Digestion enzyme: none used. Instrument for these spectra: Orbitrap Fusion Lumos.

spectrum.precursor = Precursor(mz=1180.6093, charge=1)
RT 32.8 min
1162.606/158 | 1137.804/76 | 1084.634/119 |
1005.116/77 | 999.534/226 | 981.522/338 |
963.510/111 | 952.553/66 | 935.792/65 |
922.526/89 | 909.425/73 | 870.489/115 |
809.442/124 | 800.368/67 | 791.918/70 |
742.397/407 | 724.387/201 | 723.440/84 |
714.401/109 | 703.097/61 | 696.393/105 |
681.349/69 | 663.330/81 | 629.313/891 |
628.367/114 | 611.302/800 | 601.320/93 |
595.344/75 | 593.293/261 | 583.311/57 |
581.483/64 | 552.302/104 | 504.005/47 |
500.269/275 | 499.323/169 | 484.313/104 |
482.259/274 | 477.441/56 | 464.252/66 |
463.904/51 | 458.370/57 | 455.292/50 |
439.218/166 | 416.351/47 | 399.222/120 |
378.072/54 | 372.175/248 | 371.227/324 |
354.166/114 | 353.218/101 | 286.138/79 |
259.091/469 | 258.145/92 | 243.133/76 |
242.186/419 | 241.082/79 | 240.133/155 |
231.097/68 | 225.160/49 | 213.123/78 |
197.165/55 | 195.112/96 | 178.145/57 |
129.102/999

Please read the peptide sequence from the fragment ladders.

The precursor at m/z 1180.6093, charge 1+, has a neutral mass of 1179.602 Da.

Start at 19.018 (water plus a proton) and follow the y series from the C-terminus:
y 439.218: +420.200 = residues not identified by this step
y 552.302: +113.084 = L/I
y 681.349: +129.047 = E
y 809.442: +128.093 = K
y 922.526: +113.084 = L/I
Difference between MH+ and the last y ion: 258.08 = a mass that would fit E + E

b ions, from the N-terminus, starting at a proton (1.007):
b2 259.091: +258.084 = a mass that would fit E + E
b3 372.175: +113.084 = L/I
b4 500.269: +128.094 = K
b5 629.313: +129.044 = E
b6 742.397: +113.084 = L/I
b7 870.489: +128.092 = K
b8 999.534: +129.045 = E
What remains between the final b ion and the whole peptide (MH+, less water)? 163.06 = Y

What the steps support is [258.084]LKELKEY; they leave the rest open. Leu and Ile weigh the same, so both are written L.

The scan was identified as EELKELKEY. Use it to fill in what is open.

Gap 258.084 -> EE (258.085)
Peptide mass: 1179.602 Da (calculated).

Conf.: 99%
Fragment annotation: a2 (231.097), internal KE-H2O (240.133), internal LK (242.186), internal EL (243.133), internal KE (258.145), b2 (259.091), internal ELK-H2O (353.218), internal ELK (371.227), b3 (372.175), y3 (439.218), b4-H2O (482.259), internal LKEL (484.313), internal KELK (499.323), b4 (500.269), y4 (552.302), a5 (601.320), b5-H2O (611.302), b5 (629.313), y5-H2O (663.330), y5 (681.349), a6 (714.401), b6-H2O (724.387), b6 (742.397), y6 (809.442), b7 (870.489), y7 (922.526), b8-H2O (981.522), b8 (999.534), precursor-H2O (1162.606)